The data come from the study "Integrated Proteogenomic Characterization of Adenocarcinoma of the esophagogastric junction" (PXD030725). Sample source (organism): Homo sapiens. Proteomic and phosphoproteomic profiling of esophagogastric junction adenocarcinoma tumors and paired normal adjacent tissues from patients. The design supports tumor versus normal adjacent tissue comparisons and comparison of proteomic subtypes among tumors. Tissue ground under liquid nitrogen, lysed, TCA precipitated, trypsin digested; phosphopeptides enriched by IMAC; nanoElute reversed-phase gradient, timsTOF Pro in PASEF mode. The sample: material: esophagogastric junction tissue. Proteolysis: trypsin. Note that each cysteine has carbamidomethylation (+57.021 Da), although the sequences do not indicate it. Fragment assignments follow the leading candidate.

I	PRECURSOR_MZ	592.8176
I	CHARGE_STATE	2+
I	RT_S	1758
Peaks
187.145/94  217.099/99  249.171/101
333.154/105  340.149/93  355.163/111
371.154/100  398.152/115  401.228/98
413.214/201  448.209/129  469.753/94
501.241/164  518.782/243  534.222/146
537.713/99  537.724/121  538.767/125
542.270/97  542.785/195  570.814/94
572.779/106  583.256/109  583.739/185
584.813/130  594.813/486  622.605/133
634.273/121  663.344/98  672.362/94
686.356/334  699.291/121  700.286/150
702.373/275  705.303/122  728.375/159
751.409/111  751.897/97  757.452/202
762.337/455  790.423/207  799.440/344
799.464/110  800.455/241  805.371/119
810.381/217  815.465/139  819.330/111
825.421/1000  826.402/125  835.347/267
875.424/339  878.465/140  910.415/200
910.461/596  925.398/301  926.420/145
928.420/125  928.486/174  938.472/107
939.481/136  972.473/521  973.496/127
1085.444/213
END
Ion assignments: [(448.209, "y4"), (634.273, "y6"), (705.303, "y7"), (762.337, "y8"), (875.424, "y9"), (972.473, "y10")]
Top candidate: IVPLGAADTDGR (0.90)
PTMs: none
Precursor error: +0.8 ppm
Matched intensity: 14%
Bonds covered: 6 of 11
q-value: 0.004
From protein: Membrane-associated guanylate kinase, WW and PDZ domain-containing protein 1 (MAGI1, Q96QZ7)
Location: 870-881
Neutral mass: 1183.621 Da
Cleavage: one end was not made by the enzyme
Residues whose order the peaks leave open: I1-V2, A7-D8, T9-R12